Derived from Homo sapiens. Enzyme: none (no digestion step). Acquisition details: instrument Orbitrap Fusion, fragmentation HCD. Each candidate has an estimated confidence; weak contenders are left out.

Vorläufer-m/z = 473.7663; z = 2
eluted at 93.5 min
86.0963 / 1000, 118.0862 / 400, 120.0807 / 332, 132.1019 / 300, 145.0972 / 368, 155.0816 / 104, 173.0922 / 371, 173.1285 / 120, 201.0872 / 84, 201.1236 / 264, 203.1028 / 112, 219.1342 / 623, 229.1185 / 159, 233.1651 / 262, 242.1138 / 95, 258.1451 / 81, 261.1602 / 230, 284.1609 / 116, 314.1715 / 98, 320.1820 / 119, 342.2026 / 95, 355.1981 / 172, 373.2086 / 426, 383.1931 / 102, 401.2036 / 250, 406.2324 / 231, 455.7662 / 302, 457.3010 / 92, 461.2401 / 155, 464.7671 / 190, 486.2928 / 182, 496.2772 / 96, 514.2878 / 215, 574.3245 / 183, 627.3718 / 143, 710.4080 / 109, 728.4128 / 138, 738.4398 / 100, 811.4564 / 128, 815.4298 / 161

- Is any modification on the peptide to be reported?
  No modifications to list.

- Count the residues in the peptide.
  Length: 9 residues.

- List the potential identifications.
  FLAELPGSL
Conf.: 99%
Next best: none found

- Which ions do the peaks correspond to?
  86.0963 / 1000 imm(L/I), 118.0862 / 400 unassigned, 120.0807 / 332 imm(F), 132.1019 / 300 y1, 145.0972 / 368 unassigned, 155.0816 / 104 PG internal, 173.0922 / 371 AE-28 internal, 173.1285 / 120 unassigned, 201.0872 / 84 AE internal, 201.1236 / 264 y2-18, 203.1028 / 112 unassigned, 219.1342 / 623 y2, 229.1185 / 159 unassigned, 233.1651 / 262 a2, 242.1138 / 95 PGS internal, 258.1451 / 81 y3-18, 261.1602 / 230 b2, 284.1609 / 116 unassigned, 314.1715 / 98 LAE internal, 320.1820 / 119 unassigned, 342.2026 / 95 unassigned, 355.1981 / 172 y4-18, 373.2086 / 426 y4, 383.1931 / 102 unassigned, 401.2036 / 250 unassigned, 406.2324 / 231 unassigned, 455.7662 / 302 unassigned, 457.3010 / 92 unassigned, 461.2401 / 155 b4, 464.7671 / 190 unassigned, 486.2928 / 182 y5, 496.2772 / 96 unassigned, 514.2878 / 215 unassigned, 574.3245 / 183 b5, 627.3718 / 143 unassigned, 710.4080 / 109 unassigned, 728.4128 / 138 unassigned, 738.4398 / 100 unassigned, 811.4564 / 128 unassigned, 815.4298 / 161 b8

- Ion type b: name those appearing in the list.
  b2, b4, b5 and b8.

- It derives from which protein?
  Zinc finger protein PLAGL2 (PLAGL2, Q9UPG8), residues 362 to 370.